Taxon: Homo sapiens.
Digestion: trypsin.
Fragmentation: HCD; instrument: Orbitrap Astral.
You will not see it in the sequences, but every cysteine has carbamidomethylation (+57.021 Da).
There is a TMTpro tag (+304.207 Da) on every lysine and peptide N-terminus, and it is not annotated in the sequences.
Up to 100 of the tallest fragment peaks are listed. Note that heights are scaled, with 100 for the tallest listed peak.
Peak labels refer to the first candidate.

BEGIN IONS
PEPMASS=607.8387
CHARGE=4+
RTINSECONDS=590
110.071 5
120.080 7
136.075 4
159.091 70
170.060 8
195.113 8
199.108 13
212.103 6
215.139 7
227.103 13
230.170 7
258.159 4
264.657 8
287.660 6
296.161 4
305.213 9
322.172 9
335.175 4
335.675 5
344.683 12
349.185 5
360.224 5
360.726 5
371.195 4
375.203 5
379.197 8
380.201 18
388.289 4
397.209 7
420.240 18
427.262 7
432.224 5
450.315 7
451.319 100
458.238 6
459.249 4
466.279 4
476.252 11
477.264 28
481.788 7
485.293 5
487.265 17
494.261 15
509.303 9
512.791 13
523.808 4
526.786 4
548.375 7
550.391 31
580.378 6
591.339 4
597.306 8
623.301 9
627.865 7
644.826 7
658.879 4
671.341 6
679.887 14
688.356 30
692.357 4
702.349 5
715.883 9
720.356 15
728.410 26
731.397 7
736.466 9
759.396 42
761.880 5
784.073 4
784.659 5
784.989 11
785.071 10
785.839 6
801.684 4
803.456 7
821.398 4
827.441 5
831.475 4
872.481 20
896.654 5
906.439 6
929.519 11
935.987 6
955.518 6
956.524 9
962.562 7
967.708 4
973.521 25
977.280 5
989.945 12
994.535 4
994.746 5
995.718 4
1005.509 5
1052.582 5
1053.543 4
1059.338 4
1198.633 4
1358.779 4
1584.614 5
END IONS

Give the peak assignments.
451.319 -> y1 +K, 550.391 -> y2 +V, 736.466 -> y3 +W, 962.562 -> y5 +PE, 481.788 -> y5++, 1358.779 -> y9, 679.887 -> y9++, 728.410 -> y10++ +P, 420.240 -> b1 +D, 477.264 -> b2 +G, 688.356 -> b4 +PN, 759.396 -> b5 +A, 872.481 -> b6 +L, 973.521 -> b7 +T, 360.224 -> y3-NH3++, 459.249 -> b2-H2O, 671.341 -> b4-NH3, 955.518 -> b7-H2O, 1052.582 -> b8-H2O, 1053.543 -> b8-NH3, 731.397 -> a5, 195.113 -> int. PP, 199.108 -> int. TP, 212.103 -> int. PN, 215.139 -> int. LT, 227.103 -> int. PE, 296.161 -> int. TPP, 397.209 -> int. PPTT, 494.261 -> int. PPPTT, 623.301 -> int. PPTTPE, 159.091 -> imm. W, 305.213 -> tag ion

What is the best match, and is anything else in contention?
DGPNALTPPPTTPEWVK 0.99